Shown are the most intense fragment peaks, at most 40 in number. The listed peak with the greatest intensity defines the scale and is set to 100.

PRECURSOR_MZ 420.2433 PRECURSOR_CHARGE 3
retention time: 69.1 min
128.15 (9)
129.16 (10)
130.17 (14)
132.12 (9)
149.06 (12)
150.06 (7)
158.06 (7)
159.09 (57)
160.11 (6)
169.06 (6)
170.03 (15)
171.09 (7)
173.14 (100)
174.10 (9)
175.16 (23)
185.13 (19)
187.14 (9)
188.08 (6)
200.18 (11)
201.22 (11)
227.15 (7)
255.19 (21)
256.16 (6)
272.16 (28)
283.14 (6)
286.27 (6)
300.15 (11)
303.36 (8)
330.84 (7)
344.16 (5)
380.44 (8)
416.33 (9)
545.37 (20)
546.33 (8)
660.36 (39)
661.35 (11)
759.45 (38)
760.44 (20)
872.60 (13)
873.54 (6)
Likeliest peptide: SLWLVDEIKR
Probability correct: 99%
Chemical formula: C58H95N15O16
Monoisotopic mass: 1257.7081 Da
Cleavages seen: 7 of 9
Protein match: Medium/long-chain-fatty-acid--CoA/3-oxocholest-4-en-26-oate--CoA ligase (fadD19, A0R4Q2)
Location: 509-518
Species: Mycolicibacterium smegmatis
Observed mass: 1257.708 Da
Order not shown by the fragments: S1-W3
Marked peaks: {"y1-NH3": 158.06, "immonium W": 159.09, "a2": 173.14, "y1": 175.16, "y2-NH3": 286.27, "b5^2+": 300.15, "y2": 303.36, "y5^2+": 330.84, "y6^2+": 380.44, "y3": 416.33, "y4": 545.37, "y4 isotope": 546.33, "y5": 660.36, "y5 isotope": 661.35, "y6": 759.45, "y6 isotope": 760.44, "y7": 872.60, "y7 isotope": 873.54}

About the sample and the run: Sample origin: Mycolicibacterium smegmatis. The sample: material: whole cells; medium: Middlebrook 7H9; time: mid-exponential phase (OD600 0.8); genotype: wild type. Digestion of the proteins employed trypsin. Recorded on Orbitrap Fusion. Fragment masses are of low resolution, good to about 0.5 m/z.